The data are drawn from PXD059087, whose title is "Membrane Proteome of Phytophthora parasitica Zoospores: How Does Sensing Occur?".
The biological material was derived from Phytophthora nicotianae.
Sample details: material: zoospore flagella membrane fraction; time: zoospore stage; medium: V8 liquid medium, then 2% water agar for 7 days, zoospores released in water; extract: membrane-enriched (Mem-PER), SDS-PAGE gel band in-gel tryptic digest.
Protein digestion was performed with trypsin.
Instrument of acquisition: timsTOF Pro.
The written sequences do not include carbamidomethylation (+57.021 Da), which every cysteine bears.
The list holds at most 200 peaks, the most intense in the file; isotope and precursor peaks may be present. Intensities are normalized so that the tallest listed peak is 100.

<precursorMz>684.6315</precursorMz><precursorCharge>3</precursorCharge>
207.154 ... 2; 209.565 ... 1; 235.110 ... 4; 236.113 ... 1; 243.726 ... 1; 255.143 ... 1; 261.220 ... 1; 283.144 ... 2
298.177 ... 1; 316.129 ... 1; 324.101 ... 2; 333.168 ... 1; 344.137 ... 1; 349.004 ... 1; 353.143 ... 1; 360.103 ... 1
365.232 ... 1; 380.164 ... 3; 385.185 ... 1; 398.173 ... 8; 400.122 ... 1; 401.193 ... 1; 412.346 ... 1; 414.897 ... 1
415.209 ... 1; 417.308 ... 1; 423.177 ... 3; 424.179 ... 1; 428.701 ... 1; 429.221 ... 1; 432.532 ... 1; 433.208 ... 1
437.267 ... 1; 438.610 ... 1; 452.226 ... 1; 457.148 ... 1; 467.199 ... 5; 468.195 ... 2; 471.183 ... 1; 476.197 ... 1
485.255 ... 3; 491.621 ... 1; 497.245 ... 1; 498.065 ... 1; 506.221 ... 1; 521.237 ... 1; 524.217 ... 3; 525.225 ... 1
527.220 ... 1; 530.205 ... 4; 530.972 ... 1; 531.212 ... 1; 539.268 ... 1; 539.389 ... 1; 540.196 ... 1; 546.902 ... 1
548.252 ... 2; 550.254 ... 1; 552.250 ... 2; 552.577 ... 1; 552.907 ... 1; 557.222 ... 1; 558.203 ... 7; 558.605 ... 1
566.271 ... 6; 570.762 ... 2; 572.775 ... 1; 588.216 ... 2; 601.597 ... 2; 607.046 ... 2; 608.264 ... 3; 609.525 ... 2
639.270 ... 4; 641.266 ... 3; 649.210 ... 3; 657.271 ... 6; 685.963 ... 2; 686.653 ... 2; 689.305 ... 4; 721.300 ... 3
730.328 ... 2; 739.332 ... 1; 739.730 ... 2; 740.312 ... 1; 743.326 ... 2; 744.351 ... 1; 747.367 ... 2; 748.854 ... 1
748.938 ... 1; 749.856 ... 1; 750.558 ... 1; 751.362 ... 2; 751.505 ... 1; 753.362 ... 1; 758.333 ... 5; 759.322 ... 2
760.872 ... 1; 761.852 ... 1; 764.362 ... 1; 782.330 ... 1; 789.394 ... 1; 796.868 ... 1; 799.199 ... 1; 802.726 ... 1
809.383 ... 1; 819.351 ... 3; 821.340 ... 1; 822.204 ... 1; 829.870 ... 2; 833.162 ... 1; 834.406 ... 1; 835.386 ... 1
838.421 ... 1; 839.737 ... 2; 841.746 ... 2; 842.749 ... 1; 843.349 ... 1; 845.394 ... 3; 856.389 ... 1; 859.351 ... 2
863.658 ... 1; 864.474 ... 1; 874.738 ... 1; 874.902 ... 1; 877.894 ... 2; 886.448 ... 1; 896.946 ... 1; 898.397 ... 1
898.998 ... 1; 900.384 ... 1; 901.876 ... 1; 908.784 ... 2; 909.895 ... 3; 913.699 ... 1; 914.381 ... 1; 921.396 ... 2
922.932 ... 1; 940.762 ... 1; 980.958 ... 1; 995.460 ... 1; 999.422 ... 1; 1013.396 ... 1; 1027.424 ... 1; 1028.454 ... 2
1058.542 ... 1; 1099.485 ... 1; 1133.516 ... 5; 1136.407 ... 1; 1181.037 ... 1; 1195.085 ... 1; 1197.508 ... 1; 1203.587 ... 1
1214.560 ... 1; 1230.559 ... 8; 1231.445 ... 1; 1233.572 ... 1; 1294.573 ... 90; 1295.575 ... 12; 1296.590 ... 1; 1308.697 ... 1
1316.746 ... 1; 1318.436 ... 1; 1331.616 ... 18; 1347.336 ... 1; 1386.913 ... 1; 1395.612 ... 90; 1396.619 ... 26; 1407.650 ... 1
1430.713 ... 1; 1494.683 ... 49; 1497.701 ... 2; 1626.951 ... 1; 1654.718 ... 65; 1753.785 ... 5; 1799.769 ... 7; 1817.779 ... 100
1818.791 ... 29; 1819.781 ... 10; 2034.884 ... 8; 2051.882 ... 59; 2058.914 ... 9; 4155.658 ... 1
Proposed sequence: SFYCVTPGNQM[Oxidation]EHFYR 90%
Modifications: oxidation on M11
Chemical formula: C91H126N24O27S2
Theoretical neutral mass: 2050.8666 Da
Share of listed intensity explained: 78%
Order taken from the database: S1-F2, G8-Q10, E12-H13, F14-R16
Identified fragments: y3 at 485.255 | y5 at 751.362 | y6 at 898.397 | y9 at 1197.508 | y10 at 1294.573 | y11 at 1395.612 | y12 at 1494.683 | y13 at 1654.718 | y14 at 1817.779 | b2 at 235.110 | b3 at 398.173 | b4 at 558.203 | b5 at 657.271 | b6 at 758.333 | y9-64 at 1133.516 | y11-64 at 1331.616 | y11-18^2 at 689.305 | y12-17^2 at 739.332 | y13-17^2 at 819.351 | y14-64 at 1753.785 | y14-18 at 1799.769 | y14-18^2 at 900.384 | b3-18 at 380.164 | b4-18 at 540.196 | b5-18 at 639.270 | b6-18 at 740.312 | a6 at 730.328 | parent at 2051.882 | internal VTP at 298.177 | internal YC at 324.101 | internal YCVT at 524.217 | b2 iso1 at 236.113 | internal YCVT iso1 at 525.225 | y10 iso1 at 1295.575 | y11 iso1 at 1396.619 | y14 iso1 at 1818.791 | y14 iso2 at 1819.781